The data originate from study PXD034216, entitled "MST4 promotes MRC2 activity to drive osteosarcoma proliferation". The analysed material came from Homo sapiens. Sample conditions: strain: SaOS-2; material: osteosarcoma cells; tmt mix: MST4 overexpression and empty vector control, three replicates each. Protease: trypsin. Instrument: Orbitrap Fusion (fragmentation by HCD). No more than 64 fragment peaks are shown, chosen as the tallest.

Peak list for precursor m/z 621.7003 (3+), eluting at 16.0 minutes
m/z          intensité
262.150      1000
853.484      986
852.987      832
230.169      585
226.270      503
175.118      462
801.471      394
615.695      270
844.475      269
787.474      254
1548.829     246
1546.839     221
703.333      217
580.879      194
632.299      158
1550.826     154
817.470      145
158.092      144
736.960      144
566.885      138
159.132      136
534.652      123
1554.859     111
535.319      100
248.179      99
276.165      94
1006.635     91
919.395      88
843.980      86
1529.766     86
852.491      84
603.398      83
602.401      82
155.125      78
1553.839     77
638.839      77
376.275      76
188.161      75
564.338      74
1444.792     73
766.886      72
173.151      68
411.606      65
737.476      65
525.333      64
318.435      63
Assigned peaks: 262.150 [y2], 230.169 [cleaved tag], 175.118 [y1], 801.471 [b9 2+], 615.695 [parent-H2O 3+], 703.333 [y7], 580.879 [b4 2+], 632.299 [y6], 158.092 [y1-NH3], 736.960 [b8 2+], 919.395 [y9], 638.839 [y10 2+]
Sequence: (+229.16)-K(+229.16)K(+229.16)SEAPSGESR
Confidence in the match: secure
Theoretical neutral mass: 1862.0830 Da
Mass error: -2.1 ppm
Cleavages seen: 7 of 10
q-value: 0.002
Precursor neutral mass: 1862.079 Da
Stretches of unproven order: S3-E4, P6-G8